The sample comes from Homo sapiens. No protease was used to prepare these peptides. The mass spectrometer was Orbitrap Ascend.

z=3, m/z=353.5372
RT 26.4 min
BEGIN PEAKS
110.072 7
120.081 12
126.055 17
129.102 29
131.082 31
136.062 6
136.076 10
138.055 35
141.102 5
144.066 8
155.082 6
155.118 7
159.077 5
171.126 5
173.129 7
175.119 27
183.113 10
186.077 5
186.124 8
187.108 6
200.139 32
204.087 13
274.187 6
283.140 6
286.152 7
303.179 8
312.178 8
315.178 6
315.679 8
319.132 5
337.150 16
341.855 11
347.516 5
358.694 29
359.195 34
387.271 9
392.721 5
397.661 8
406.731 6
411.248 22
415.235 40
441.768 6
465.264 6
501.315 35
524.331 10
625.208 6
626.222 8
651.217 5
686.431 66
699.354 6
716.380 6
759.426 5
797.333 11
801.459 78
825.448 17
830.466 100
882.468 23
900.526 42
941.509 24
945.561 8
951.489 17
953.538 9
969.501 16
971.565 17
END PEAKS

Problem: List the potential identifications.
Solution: SAVDGKNIVR - confident, 99%

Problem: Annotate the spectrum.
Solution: 175.119 -> y1, 274.187 -> y2, 387.271 -> y3, 501.315 -> y4, 686.431 -> y6, 801.459 -> y7, 900.526 -> y8, 971.565 -> y9, 159.077 -> b2, 392.721 -> y7-NH3²⁺, 131.082 -> a2